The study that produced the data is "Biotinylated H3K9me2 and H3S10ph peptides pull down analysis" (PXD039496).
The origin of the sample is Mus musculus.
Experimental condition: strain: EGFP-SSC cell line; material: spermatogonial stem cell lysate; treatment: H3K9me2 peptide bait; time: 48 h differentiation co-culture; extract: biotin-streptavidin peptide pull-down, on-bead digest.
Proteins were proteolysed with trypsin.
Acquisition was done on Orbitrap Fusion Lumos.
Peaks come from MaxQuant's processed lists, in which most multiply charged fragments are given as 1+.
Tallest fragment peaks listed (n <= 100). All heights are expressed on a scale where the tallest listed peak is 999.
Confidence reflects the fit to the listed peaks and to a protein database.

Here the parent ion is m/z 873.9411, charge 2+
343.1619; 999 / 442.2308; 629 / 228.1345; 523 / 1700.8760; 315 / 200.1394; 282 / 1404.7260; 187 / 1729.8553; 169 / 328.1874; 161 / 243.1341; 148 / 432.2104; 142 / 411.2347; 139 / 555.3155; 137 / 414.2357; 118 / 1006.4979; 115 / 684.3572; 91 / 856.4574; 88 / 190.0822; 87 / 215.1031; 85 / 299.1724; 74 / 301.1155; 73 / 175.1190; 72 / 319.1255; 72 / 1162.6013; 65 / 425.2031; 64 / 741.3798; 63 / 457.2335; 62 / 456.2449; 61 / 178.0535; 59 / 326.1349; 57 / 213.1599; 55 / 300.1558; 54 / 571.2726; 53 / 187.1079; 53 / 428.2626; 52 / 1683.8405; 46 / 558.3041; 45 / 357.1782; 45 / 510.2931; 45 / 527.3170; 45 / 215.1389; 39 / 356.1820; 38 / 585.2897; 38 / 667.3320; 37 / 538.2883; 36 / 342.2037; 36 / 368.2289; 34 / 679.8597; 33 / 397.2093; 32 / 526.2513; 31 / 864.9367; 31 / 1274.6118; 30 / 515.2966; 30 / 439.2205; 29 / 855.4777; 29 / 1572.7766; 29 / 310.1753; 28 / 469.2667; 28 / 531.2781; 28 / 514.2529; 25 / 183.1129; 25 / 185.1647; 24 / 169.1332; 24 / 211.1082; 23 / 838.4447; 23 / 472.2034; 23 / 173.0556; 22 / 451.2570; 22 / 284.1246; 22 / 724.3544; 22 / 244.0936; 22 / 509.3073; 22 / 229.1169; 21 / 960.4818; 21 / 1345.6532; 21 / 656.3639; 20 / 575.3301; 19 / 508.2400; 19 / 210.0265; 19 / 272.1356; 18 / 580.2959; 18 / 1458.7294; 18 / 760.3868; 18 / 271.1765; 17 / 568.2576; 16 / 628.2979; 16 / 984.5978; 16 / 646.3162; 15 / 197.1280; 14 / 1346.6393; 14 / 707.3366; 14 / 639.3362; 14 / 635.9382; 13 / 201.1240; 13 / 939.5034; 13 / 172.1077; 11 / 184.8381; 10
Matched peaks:
y1 +R 175.1190
y8 1006.4979
y9 +R 1162.6013
y10 2+ +E 646.3162
y11 +I 1404.7260
y12 2+ +D 760.3868
b2 +NL 228.1345
b3 +D 343.1619
b4 +I 456.2449
b5 +E 585.2897
b6 +R 741.3798
b7 +P 838.4447
b8 +T 939.5034
b11 +YT[Formyl]N 1345.6532
b12 +L 1458.7294
b13 +N 1572.7766
y2-NH3 272.1356
y5-NH3 628.2979
y10-NH3 1274.6118
b2-NH3 211.1082
b3-NH3 326.1349
b4-NH3 439.2205
b5-NH3 568.2576
b6-NH3 724.3544
a2 200.1394
p-H2O 2+ 864.9367
int(LD-CO) 201.1240
int(IE-CO) 215.1389
int(LD) 229.1169
int(IE) 243.1341
int(T[Formyl]N) 244.0936
int(LDI) 342.2037
int(T[Formyl]NL) 357.1782
Peptide candidates:
#1 NLDIERPTYT[Formyl]NLNR 85%
Modified residues: formylation on T10; Formula: C74H119N23O26; Theoretical neutral mass: 1745.8697 Da; Mass error: -1.2 ppm; Cleavages seen: 10 of 13; Measured neutral mass: 1745.868 Da; Order taken from the database: N1-L2, Y9-N11